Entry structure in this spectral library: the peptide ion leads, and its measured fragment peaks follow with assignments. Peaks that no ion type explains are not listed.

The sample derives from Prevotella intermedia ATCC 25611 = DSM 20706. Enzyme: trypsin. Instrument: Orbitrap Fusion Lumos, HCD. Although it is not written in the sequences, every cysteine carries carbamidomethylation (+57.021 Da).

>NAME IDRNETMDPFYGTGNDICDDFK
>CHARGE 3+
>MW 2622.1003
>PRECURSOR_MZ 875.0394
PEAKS
(120.080,8) "imm F"
(129.102,7) "y(1)-H2O"
(136.075,41) "imm Y"
(147.112,9) "y(1)"
(159.076,3) "internal GT"
(217.133,17) "internal PF-CO"
(221.091,2) "internal YG"
(245.128,11) "internal PF"
(294.181,16) "y(2)"
(360.155,3) "internal DPF"
(391.091,7) "internal CDD"
(408.191,3) "internal PFY"
(409.208,5) "y(3)"
(465.210,3) "internal PFYG"
(488.213,11) "b(8)++"
(523.214,3) "internal DPFY"
(524.234,6) "y(4)"
(536.739,5) "b(9)++"
(610.272,3) "b(10)++"
(612.253,3) "y(11)-H2O++"
(628.303,5) "b(5)"
(684.264,29) "y(5)"
(729.351,8) "b(6)"
(797.348,15) "y(6)"
(832.394,6) "a(7)"
(842.381,3) "b(7)-H2O"
(860.391,14) "b(7)"
(912.375,11) "y(7)"
(957.409,12) "b(8)-H2O"
(975.418,100) "b(8)"
(1009.396,3) "y(8)-NH3"
(1026.416,7) "y(8)"
(1066.413,3) "y(9)-NH3"
(1072.473,4) "b(9)"
(1083.439,25) "y(9)"
(1184.484,11) "y(10)"
(1191.542,14) "a(10)"
(1219.537,39) "b(10)"
(1223.496,11) "y(11)-H2O"
(1241.506,38) "y(11)"
(1354.607,4) "a(11)"
(1355.600,4) "a(11) M+1"
(1382.598,8) "b(11)"
(1386.564,6) "y(12)-H2O"
(1404.570,14) "y(12)"
(1439.622,3) "b(12)"
$$$$
Reliability: 99%

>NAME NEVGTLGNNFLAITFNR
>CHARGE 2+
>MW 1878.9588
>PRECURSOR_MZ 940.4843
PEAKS
(175.119,9) "y(1)"
(216.097,18) "a(2)"
(226.082,10) "b(2)-H2O"
(227.066,3) "b(2)-NH3"
(244.092,61) "b(2)"
(258.144,5) "internal VGT"
(272.135,6) "y(2)-NH3"
(289.161,8) "y(2)"
(326.133,7) "b(3)-NH3"
(343.161,27) "b(3)"
(400.182,7) "b(4)"
(436.230,12) "y(3)"
(483.219,7) "b(5)-H2O"
(537.278,50) "y(4)"
(650.361,21) "y(5)"
(721.398,41) "y(6)"
(818.942,4) "y(15)++"
(834.483,28) "y(7)"
(981.551,23) "y(8)"
(1095.594,13) "y(9)"
(1192.603,6) "y(10)-NH3"
(1209.634,15) "y(10)"
(1249.634,10) "y(11)-NH3"
(1266.656,100) "y(11)"
(1379.739,27) "y(12)"
(1480.782,14) "y(13)"
(1519.799,8) "y(14)-H2O"
(1537.810,43) "y(14)"
(1636.873,7) "y(15)"
(1637.879,10) "y(15) M+1"
$$$$
Reliability: 99%

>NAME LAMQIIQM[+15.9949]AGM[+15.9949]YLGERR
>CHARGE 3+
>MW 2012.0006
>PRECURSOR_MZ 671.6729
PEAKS
(157.133,43) "a(2)"
(175.118,11) "y(1)"
(185.128,53) "b(2)"
(316.168,7) "b(3)"
(331.143,17) "internal AMQ"
(331.219,14) "y(2)"
(373.189,15) "internal MQI"
(444.226,21) "b(4)"
(467.247,5) "y(8)-CH4SO++"
(499.246,5) "y(8)++"
(500.256,5) "y(4)-NH3"
(529.316,6) "a(5)"
(534.765,6) "y(9)++"
(557.310,8) "b(5)"
(576.284,7) "y(10)-CH4SO++"
(576.785,7) "y(10)-CH4SO++ M+1"
(608.280,9) "y(10)++"
(663.307,6) "y(11)-H2O++"
(663.801,8) "y(11)-NH3++"
(696.854,96) "y(12)-CH4SO++"
(720.345,5) "y(12)-NH3++"
(728.853,83) "y(12)++"
(753.396,100) "y(13)-CH4SO++"
(785.400,76) "y(13)++"
(817.425,82) "y(14)-CH4SO++"
(840.912,18) "y(14)-NH3++"
(849.424,53) "y(14)++"
(882.945,71) "y(15)-CH4SO++"
(914.944,41) "y(15)++"
(918.462,39) "y(16)-CH4SO++"
(941.957,4) "y(16)-NH3++"
(950.461,25) "y(16)++"
$$$$
Reliability: 99%

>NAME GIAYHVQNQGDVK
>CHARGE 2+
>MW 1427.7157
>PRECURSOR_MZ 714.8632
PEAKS
(110.071,26) "imm H"
(129.102,55) "y(1)-H2O"
(130.086,38) "y(1)-NH3"
(143.118,48) "a(2)"
(147.112,76) "y(1)"
(171.113,26) "b(2)"
(242.150,55) "b(3)"
(246.181,82) "y(2)"
(512.762,100) "y(9)++"
(629.811,54) "y(11)++"
(641.342,39) "b(6)"
(788.396,36) "y(7)"
(887.458,72) "y(8)"
(1024.518,60) "y(9)"
(1183.545,41) "b(11)"
$$$$
Reliability: 99%